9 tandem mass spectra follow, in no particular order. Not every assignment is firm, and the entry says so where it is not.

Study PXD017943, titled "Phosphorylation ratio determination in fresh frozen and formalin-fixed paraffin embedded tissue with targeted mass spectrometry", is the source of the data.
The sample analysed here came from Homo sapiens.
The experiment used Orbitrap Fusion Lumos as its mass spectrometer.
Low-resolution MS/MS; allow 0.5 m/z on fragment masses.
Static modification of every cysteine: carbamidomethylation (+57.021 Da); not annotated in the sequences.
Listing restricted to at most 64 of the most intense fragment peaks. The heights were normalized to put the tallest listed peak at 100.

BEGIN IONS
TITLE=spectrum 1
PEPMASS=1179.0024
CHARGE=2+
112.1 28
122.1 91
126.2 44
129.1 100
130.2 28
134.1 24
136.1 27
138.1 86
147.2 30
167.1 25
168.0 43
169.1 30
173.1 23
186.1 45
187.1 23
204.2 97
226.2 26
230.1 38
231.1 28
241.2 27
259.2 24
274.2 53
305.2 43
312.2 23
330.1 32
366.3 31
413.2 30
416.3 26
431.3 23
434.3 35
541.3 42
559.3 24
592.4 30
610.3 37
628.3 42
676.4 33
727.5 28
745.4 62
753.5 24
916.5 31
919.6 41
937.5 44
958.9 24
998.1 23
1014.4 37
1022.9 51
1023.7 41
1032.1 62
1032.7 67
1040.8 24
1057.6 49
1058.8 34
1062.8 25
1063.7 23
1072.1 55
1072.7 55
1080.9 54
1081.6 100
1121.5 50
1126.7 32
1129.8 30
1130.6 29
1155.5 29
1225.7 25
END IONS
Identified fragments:
147.2 y1
305.2 y3
434.3 y4
676.4 y6
1155.5 y10
1014.4 y17++
330.1 b3
431.3 b4
559.3 b5
129.1 y1-H2O
416.3 y4-H2O
745.4 y7-H3PO4
1057.6 y10-H3PO4
312.2 b3-H2O
413.2 b4-H2O
541.3 b5-H2O
628.3 b6-H3PO4
937.5 b9-H3PO4
173.1 a2
1058.8 y10-H3PO4 13C
Putative peptide: EAETKS[Phospho]PLVS[Phospho]PSKS[Phospho]LEEGTK
Posterior probability: 80%
Other contenders: EAETKS[Phospho]PLVS[Phospho]PS[Phospho]KSLEEGTK, probability 15%

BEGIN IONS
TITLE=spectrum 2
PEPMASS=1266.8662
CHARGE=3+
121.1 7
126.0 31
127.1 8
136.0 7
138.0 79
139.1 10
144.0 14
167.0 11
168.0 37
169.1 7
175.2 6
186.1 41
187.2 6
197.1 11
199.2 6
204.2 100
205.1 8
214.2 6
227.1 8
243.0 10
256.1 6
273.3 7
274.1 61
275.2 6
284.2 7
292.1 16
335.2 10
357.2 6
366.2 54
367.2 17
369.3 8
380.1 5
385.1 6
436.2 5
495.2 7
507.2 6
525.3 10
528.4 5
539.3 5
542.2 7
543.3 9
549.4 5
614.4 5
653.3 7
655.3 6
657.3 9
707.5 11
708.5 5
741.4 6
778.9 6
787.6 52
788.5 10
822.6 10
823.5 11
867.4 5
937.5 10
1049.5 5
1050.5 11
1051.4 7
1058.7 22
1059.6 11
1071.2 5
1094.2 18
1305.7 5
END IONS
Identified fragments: none
Putative peptide: none found

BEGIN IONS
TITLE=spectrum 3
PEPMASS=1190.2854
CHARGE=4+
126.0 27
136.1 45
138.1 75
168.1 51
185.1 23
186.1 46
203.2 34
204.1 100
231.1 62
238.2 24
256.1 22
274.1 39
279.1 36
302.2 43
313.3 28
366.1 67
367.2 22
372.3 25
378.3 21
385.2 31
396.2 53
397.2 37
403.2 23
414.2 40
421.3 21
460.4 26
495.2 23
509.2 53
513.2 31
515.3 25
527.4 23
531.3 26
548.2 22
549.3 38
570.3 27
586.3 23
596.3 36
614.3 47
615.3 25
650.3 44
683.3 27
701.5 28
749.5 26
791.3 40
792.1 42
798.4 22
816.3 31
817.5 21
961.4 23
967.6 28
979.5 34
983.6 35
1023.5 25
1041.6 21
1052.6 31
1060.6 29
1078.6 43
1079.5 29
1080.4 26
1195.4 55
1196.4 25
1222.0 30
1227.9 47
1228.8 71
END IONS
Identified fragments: none
Putative peptide: unidentified

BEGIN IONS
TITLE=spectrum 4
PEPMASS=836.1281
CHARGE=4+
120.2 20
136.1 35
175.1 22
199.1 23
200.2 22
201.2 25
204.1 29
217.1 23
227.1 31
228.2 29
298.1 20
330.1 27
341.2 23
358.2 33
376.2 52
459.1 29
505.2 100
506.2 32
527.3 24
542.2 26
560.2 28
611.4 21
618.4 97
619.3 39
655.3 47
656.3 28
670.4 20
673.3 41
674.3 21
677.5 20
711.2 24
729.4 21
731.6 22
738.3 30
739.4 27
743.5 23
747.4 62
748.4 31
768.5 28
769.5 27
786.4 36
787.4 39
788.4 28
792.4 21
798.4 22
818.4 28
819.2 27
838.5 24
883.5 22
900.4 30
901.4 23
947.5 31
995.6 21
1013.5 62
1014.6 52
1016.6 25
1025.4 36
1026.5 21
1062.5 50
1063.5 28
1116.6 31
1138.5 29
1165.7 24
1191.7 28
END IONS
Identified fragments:
175.1 y1
376.2 y3
505.2 y4
618.4 y5
747.4 y6
947.5 y8
1062.5 y9
1191.7 y10
818.4 y14++
1116.6 y19++
459.1 b4
560.2 b5
673.3 b6
786.4 b7
900.4 b8
1013.5 b9
358.2 y3-H2O
729.4 y6-H2O
542.2 b5-H2O
655.3 b6-H2O
768.5 b7-H2O
883.5 b8-NH3
995.6 b9-H2O
506.2 y4 13C
619.3 y5 13C
674.3 b6 13C
748.4 y6 13C
1063.5 y9 13C
Putative peptide: DSQQTLINIPS[Phospho]LNDSDSEIEDISEIESNR
Posterior probability: 55%
Other contenders: DSQQTLINIPSLNDS[Phospho]DSEIEDISEIESNR, probability 30%; DSQQTLINIPSLNDSDS[Phospho]EIEDISEIESNR, probability 10%

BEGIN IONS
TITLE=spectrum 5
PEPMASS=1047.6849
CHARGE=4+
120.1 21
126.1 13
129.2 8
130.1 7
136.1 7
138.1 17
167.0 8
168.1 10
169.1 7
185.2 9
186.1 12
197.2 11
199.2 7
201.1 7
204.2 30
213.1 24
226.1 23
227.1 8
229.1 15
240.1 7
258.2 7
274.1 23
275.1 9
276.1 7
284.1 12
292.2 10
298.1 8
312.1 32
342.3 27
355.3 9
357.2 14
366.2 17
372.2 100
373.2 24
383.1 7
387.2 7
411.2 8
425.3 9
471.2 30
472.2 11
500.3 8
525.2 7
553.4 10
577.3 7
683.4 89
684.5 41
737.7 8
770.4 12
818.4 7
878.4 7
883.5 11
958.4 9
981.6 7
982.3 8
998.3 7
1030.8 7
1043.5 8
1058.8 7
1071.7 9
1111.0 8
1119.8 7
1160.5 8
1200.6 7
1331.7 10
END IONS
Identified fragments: none
Putative peptide: no confident match

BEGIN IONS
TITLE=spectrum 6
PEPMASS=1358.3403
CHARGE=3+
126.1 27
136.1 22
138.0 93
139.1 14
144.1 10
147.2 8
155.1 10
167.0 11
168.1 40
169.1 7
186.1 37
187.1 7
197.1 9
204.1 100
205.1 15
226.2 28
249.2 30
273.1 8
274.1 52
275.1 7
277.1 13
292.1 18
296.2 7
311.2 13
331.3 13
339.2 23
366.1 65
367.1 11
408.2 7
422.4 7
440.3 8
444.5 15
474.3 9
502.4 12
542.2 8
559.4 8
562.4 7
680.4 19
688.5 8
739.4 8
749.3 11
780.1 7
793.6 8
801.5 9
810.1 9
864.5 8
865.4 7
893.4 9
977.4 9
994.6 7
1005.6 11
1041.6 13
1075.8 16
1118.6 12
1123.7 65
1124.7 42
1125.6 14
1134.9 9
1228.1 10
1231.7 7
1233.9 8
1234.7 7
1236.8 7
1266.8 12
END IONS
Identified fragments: none
Putative peptide: not identified

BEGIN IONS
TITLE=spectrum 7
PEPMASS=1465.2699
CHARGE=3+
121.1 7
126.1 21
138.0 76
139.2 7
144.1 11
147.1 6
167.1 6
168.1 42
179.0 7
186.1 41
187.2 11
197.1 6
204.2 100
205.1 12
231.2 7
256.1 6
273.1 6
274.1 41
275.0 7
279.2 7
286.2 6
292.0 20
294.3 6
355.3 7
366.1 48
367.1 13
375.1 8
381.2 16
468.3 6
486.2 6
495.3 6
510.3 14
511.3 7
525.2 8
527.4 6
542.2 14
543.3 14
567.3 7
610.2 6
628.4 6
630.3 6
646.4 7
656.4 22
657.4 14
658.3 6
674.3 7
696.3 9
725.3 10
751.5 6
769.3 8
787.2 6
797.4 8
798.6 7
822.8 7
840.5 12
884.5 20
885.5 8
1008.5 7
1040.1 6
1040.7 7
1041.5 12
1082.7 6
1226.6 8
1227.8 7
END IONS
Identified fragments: none
Putative peptide: unassigned

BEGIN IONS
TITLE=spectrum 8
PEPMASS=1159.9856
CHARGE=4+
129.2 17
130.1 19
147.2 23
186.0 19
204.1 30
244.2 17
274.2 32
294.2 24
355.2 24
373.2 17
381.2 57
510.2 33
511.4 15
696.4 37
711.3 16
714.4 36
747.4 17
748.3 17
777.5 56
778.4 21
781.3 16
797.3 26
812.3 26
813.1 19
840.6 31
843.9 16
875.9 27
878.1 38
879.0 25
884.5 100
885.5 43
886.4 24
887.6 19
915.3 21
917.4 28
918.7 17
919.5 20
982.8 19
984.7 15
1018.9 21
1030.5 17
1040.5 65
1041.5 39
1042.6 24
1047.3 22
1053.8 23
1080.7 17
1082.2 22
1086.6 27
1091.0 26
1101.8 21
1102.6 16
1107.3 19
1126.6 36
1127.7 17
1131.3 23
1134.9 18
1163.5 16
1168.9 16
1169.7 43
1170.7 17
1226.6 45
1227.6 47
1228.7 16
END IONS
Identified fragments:
147.2 y1
294.2 y2
381.2 y3
510.2 y4
696.4 y5
797.3 y6
884.5 y7
1040.5 y9
1169.7 y10
1226.6 y11
777.5 y14++
244.2 b2
373.2 b3
747.4 b7
917.4 b9
1030.5 b10
878.1 b17++
1091.0 b22++
129.2 y1-H2O
130.1 y1-NH3
840.6 y16-H3PO4++
875.9 y17-H3PO4++
355.2 b3-H2O
1227.6 b13-H2O
1082.2 b22-H2O++
511.4 y4 13C
885.5 y7 13C
1041.5 y9 13C
1170.7 y10 13C
1228.7 b13-H2O 13C
Putative peptide: DKETGTDGILAGSQEHDPGQGSSS[Phospho]PEQAGS[Phospho]PTEGEGVSTWESFK
Posterior probability: 65%
Other contenders: DKETGTDGILAGSQEHDPGQGSS[Phospho]SPEQAGS[Phospho]PTEGEGVSTWESFK, probability 15%; DKETGTDGILAGSQEHDPGQGS[Phospho]SSPEQAGS[Phospho]PTEGEGVSTWESFK, probability 10%

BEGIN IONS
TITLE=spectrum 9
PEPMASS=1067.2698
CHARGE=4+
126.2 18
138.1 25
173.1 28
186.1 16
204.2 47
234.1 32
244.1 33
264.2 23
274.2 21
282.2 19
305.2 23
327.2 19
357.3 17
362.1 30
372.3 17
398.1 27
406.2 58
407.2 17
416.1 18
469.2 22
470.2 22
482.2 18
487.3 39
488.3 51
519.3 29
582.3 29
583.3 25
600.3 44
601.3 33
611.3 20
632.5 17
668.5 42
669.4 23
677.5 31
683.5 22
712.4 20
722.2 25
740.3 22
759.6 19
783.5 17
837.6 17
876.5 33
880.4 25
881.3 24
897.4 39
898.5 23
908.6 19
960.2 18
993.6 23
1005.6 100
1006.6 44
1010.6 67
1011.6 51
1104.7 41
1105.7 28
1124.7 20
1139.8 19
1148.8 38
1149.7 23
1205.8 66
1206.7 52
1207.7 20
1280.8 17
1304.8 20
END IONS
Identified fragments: none
Putative peptide: unidentified